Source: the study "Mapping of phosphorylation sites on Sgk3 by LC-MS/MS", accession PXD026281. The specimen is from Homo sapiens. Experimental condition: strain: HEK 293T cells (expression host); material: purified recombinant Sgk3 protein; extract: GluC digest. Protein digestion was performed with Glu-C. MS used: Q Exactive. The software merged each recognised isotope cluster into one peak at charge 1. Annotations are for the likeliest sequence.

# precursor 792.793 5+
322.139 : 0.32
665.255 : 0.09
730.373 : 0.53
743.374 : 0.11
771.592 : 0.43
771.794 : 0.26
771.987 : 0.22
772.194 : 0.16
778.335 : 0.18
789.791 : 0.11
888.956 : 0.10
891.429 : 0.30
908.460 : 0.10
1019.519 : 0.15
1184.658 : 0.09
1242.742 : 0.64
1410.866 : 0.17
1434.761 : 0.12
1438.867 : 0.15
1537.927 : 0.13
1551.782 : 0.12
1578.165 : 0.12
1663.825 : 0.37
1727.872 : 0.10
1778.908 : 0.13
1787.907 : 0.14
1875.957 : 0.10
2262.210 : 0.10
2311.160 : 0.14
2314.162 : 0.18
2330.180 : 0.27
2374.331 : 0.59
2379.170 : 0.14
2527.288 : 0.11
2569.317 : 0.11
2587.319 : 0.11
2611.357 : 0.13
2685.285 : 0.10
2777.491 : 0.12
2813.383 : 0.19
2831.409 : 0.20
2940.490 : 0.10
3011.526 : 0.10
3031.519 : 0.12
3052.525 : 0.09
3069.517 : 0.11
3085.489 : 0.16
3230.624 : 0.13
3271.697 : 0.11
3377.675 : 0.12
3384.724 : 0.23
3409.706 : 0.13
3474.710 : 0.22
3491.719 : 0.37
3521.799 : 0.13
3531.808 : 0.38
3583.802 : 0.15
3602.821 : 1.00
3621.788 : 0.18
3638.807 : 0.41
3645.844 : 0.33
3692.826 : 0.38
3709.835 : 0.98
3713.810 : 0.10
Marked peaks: 3709.835 y31+, 3638.807 y30+, 3692.826 y31-NH3+, 3491.719 y29+, 3645.844 y31-CH4SO+, 322.139 b3+, 891.429 y7+, 2330.180 y19+, 3474.710 y29-NH3+, 2831.409 y23+, 2813.383 b24+, 778.335 y6+, 3621.788 y30-NH3+, 3085.489 y26-NH3+, 1019.519 y8+, 3521.799 b30-NH3+, 3230.624 y27+, 3377.675 y28+, 3031.519 y25+, 1551.782 y26++, 2569.317 y21-H2O+, 2587.319 y21+, 3069.517 b26+, 2685.285 b23+, 3052.525 b26-NH3+, 665.255 y5+
Candidate: SYAFNM[Oxidation]KATVEDEKLQGK[Trimethyl]INDEDKQKILDKC[Carbamidomethyl]NE
ID confidence: 0.25
Other candidates: SYAFNM[Oxidation]KATVEDEKLQGKINDEDK[Trimethyl]QKILDKC[Carbamidomethyl]NE 0.25; SYAFNM[Oxidation]KATVEDEK[Trimethyl]LQGKINDEDKQKILDKC[Carbamidomethyl]NE 0.20; anything else 0.30
Too few site-determining ions to place the modification firmly.